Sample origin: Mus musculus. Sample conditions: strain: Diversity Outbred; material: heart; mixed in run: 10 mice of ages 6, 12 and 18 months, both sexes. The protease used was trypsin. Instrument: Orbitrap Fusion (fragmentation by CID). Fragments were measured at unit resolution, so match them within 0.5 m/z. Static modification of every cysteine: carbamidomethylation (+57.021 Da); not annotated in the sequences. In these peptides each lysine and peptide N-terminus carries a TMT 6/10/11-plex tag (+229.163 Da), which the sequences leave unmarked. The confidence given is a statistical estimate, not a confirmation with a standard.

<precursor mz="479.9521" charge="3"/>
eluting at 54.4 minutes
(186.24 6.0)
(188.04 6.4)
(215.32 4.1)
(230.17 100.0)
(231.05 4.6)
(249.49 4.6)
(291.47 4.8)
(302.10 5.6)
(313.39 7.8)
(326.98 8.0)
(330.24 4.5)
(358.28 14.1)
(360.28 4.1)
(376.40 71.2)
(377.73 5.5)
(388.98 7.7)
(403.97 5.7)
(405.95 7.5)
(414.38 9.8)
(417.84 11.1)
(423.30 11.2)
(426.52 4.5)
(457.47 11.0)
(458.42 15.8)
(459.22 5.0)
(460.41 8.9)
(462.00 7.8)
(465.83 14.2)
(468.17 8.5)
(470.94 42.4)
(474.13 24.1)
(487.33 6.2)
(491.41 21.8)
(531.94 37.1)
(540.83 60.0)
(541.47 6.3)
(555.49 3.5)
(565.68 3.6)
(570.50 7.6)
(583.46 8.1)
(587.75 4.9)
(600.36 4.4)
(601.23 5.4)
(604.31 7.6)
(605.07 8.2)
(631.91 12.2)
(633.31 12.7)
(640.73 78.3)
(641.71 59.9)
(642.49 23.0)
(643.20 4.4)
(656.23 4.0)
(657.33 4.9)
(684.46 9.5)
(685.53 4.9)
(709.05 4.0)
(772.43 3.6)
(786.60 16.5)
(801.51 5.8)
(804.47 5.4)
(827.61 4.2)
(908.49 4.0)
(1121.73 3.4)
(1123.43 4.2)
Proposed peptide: QVLNQIDK + a sodium ion in place of a proton (+21.982 Da) (site open) (fairly high)
From protein: Alpha-2-HS-glycoprotein (Ahsg, P29699)
Protein positions: 58-65
Protein's organism: Mus musculus
Fragment assignments: 330.24 [a1] | 358.28 [b1] | 376.40 [y1] | 377.73 [y4 2+] | 457.47 [b2] | 474.13 [precursor-H2O 3+] | 491.41 [y6 2+] | 531.94 [b7 2+] | 540.83 [y7 2+] | 570.50 [b3] | 684.46 [b4] | 685.53 [b4 13C]